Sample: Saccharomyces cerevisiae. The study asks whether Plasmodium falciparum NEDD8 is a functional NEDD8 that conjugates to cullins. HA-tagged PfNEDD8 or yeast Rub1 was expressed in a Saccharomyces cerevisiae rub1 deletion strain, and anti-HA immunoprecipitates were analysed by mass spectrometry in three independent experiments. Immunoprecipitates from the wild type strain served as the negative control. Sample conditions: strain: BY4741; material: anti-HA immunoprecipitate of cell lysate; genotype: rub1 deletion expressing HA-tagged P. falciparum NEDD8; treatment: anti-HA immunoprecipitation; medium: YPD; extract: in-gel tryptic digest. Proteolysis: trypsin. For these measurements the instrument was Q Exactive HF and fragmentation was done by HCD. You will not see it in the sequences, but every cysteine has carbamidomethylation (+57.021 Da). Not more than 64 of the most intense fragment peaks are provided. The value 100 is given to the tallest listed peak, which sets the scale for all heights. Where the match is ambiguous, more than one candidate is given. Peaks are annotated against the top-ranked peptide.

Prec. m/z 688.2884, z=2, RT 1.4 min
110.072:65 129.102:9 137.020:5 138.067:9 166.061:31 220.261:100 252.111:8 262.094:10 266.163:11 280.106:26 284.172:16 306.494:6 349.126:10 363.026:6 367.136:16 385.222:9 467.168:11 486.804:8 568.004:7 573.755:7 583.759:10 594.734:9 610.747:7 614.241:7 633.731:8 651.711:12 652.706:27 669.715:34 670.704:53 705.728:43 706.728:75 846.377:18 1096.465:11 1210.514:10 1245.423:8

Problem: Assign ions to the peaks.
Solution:
- 284.172: y2+
- 385.222: y3+
- 846.377: y7+
- 1096.465: y9+
- 1210.514: y10+
- 166.061: b1+
- 280.106: b2+
- 367.136: b3+
- 129.102: y1-H2O+
- 266.163: y2-H2O+
- 262.094: b2-H2O+
- 349.126: b3-H2O+
- 138.067: a1+
- 252.111: a2+
- 110.072: immonium H

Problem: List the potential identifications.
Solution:
#1 [+27.9949]-HNSYTCEATHK, 90%

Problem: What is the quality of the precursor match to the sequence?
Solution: We calculate m/z 688.2884, so the error is 0.0 ppm.